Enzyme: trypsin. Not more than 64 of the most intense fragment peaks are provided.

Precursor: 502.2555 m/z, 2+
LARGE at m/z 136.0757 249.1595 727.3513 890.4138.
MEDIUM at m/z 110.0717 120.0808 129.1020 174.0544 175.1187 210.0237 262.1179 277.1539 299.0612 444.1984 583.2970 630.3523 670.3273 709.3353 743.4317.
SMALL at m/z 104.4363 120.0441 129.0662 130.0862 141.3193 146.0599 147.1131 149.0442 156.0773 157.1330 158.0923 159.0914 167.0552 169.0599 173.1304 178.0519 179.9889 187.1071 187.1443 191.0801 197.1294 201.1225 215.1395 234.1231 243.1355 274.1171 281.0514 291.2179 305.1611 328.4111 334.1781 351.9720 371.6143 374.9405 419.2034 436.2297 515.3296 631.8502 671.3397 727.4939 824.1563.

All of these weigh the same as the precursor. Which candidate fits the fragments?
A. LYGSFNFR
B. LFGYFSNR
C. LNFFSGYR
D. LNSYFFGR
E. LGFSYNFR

Select A (LYGSFNFR). Matched ions (b and y): 8 for A, 2 for B, 2 for C, 2 for D and 3 for E.

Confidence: almost certain, 99%
Peak identities:
727.3513 → y_6+
136.0757 → imm Y
249.1595 → a_2+
890.4138 → y_7+
175.1187 → y_1+
120.0808 → imm F
670.3273 → y_5+
583.2970 → y_4+
262.1179 → int FN
709.3353 → y_6-H2O+
277.1539 → b_2+
305.1611 → y_2-NH3+
436.2297 → y_3+
158.0923 → y_1-NH3+
419.2034 → y_3-NH3+
234.1231 → int FN-CO
334.1781 → b_3+